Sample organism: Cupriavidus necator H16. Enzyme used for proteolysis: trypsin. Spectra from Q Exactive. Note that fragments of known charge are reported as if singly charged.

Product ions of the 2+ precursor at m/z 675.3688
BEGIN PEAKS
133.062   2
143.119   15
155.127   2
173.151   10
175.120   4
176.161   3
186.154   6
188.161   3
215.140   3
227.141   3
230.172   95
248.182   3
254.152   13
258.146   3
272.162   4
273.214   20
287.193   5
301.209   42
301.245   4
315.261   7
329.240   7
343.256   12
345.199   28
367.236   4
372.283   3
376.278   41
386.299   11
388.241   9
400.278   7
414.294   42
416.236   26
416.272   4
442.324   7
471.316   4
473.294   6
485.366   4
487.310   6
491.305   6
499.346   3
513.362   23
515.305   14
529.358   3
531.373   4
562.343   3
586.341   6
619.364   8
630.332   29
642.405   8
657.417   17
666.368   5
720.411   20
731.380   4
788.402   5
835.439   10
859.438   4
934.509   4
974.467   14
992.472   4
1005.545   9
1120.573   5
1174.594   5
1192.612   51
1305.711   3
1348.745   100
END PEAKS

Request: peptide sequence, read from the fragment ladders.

A precursor at m/z 675.3688 with charge 2+ means a neutral mass of 1348.723 Da.

Stepping through the y ions from the C-terminus, beginning from water plus a proton (19.018):
y1 376.278: +357.260 = K(+229.16)
y2 491.305: +115.027 = D
y3 562.343: +71.038 = A
y4 619.364: +57.021 = G
y5 720.411: +101.047 = T
y6 835.439: +115.028 = a gap consistent with D
y7 934.509: +99.070 = V
y8 1005.545: +71.036 = A
Remaining mass between the last y ion and MH+: 344.19 = D with the terminal +229.16

b ladder as read from the N-terminus, with a proton (1.007) as the base:
b1 345.199: +344.192 = D with the terminal +229.16
b2 416.236: +71.037 = A
b3 515.305: +99.069 = V
b4 630.332: +115.027 = a gap consistent with D
b5 731.380: +101.048 = T
b6 788.402: +57.022 = G
b7 859.438: +71.036 = A
b8 974.467: +115.029 = D
The whole peptide (MH+ - H2O) lies 357.25 above the last b ion, matching K(+229.16)

What the steps support is (tmt)-DAV(115.027 Da)TGADK(tmt); they leave the rest open.

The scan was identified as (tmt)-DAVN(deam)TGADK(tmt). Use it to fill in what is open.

115.027 Da is N(deam), whose residues add up to 115.027.
The peptide's calculated mass is 1348.724 Da.

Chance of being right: 0.99
Fragment assignments: {"cleaved tag": 230.172, "b1+": 345.199, "y1+": 376.278, "a2+": 388.241, "b2+": 416.236, "y2-H2O+": 473.294, "a3+": 487.310, "y2+": 491.305, "b3+": 515.305, "y3+": 562.343, "y4+": 619.364, "b4+": 630.332, "prec-H2O++": 666.368, "y5+": 720.411, "b5+": 731.380, "b6+": 788.402, "y6+": 835.439, "b7+": 859.438, "y7+": 934.509, "b8+": 974.467, "y8+": 1005.545}